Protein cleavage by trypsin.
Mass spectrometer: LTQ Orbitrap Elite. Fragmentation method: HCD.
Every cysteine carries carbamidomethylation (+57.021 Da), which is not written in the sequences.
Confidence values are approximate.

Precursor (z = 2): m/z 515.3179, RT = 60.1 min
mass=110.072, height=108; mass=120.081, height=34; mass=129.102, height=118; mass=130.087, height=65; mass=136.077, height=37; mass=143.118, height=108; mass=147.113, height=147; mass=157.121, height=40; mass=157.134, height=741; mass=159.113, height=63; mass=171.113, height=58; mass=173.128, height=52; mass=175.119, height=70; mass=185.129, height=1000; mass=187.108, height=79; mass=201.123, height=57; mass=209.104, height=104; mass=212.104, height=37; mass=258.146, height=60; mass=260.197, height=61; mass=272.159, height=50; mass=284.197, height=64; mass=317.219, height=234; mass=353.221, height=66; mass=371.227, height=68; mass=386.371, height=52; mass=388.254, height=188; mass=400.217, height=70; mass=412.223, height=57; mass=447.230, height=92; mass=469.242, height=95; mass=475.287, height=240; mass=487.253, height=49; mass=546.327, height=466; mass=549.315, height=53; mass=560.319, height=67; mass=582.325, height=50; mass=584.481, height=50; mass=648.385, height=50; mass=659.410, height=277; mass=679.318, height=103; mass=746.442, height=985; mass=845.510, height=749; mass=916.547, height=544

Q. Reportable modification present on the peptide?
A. Nope.

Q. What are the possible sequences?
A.
#1 IAVSLASAGLK | 0.99

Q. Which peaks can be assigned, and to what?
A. y1-H2O+ at 129.10; y1-NH3+ at 130.09; internal-AV-CO at 143.12; y1+ at 147.11; a2+ at 157.13; internal-VS-CO at 159.11; internal-AV at 171.11; internal-SL-CO at 173.13; b2+ at 185.13; internal-VS at 187.11; internal-SL at 201.12; internal-AVS at 258.15; y2+ at 260.20; internal-SLA at 272.16; b3+ at 284.20; y3+ at 317.22; b4-H2O+ at 353.22; b4+ at 371.23; y4+ at 388.25; y5+ at 475.29; y6+ at 546.33; y7+ at 659.41; y8+ at 746.44; y9+ at 845.51; y10+ at 916.55

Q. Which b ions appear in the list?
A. b2, b3 and b4.

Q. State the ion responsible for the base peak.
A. m/z 185.129 is b2+: the first 2 residues (IA), charge 1+.

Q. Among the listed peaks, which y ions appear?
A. y1, y2, y3, y4, y5, y6, y7, y8, y9 and y10.